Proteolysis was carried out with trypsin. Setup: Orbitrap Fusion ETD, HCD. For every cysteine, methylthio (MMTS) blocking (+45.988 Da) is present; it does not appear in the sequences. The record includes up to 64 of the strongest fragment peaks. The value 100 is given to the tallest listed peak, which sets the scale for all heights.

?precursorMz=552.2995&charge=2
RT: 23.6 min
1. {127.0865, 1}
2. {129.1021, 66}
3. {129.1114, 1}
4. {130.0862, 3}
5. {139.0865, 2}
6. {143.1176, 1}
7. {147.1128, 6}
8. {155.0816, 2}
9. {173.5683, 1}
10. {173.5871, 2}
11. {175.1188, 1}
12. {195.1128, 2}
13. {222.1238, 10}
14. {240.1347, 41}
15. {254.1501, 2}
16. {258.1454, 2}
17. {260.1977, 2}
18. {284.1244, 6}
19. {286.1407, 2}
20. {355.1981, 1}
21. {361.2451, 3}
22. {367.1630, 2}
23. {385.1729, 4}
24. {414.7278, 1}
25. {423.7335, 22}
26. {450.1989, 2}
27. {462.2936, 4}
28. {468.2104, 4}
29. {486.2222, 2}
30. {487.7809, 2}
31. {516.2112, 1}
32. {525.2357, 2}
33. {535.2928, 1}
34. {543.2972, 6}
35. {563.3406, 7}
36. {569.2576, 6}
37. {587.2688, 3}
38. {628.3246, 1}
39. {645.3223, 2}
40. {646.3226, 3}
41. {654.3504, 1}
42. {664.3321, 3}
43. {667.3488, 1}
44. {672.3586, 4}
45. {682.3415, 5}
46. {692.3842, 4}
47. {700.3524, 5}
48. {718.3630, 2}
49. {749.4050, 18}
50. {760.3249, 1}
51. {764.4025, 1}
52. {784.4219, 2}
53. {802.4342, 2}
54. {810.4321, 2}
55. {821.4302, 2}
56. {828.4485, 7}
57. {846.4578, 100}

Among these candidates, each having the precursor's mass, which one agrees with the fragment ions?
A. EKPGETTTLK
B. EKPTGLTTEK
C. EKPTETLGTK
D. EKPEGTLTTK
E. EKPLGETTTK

Option A: EKPGETTTLK.

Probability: 99%
Ion assignments: 127.0865 -> PG-CO internal, 129.1021 -> y1-H2O, 130.0862 -> y1-NH3, 147.1128 -> y1, 155.0816 -> PG internal, 240.1347 -> b2-H2O, 258.1454 -> b2, 260.1977 -> y2, 284.1244 -> PGE internal, 355.1981 -> b3, 361.2451 -> y3, 385.1729 -> PGET internal, 414.7278 -> y8-H2O^2+, 423.7335 -> y8^2+, 462.2936 -> y4, 486.2222 -> PGETT internal, 487.7809 -> y9^2+, 543.2972 -> prec-H2O^2+, 563.3406 -> y5, 587.2688 -> PGETTT internal, 692.3842 -> y6, 749.4050 -> y7, 828.4485 -> y8-H2O, 846.4578 -> y8